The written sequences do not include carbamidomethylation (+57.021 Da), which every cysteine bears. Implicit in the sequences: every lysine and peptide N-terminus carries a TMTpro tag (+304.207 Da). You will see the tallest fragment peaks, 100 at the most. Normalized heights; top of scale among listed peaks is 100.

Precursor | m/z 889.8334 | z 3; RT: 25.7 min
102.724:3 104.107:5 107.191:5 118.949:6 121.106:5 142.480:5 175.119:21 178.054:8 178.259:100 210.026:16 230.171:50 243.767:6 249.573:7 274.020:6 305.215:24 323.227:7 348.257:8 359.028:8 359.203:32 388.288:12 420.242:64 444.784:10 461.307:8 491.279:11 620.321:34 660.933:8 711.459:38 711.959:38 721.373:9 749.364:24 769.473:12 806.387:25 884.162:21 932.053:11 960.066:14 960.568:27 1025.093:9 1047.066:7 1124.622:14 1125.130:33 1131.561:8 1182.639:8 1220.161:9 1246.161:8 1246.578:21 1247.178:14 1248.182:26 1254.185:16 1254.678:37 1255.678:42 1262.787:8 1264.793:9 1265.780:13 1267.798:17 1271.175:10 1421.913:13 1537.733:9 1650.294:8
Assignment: DAEEGPVEDTKPKPSR - high, 99%
Precursor error: +3.2 ppm | Share of listed intensity explained: 49% | Cleavages seen: 11 of 15 | Taxon: Mus musculus | Neutral mass: 2666.478 Da | Residues whose order the peaks leave open: P6-E8, P12-K13, P14-S15
Fragment assignments: 175.119 is y1; 305.215 is tag ion; 359.203 is y3; 420.242 is b1; 444.784 is y5²⁺; 491.279 is b2; 620.321 is b3; 660.933 is y6²⁺; 711.459 is y7²⁺; 711.959 is y7²⁺+i; 721.373 is a4; 749.364 is b4; 806.387 is b5; 884.162 is precursor-NH3³⁺; 960.066 is y12²⁺; 960.568 is y12²⁺+i; 1124.622 is y15²⁺; 1125.130 is y15²⁺+i; 1131.561 is b8; 1246.578 is b9; 1247.178 is b15²⁺; 1421.913 is y7

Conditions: Species of origin: Mus musculus. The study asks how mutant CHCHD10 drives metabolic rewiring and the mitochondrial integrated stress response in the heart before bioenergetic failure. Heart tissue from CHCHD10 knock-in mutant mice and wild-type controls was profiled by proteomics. Sample conditions: material: heart. The sample was digested using trypsin. Measured on Orbitrap Fusion Lumos (HCD).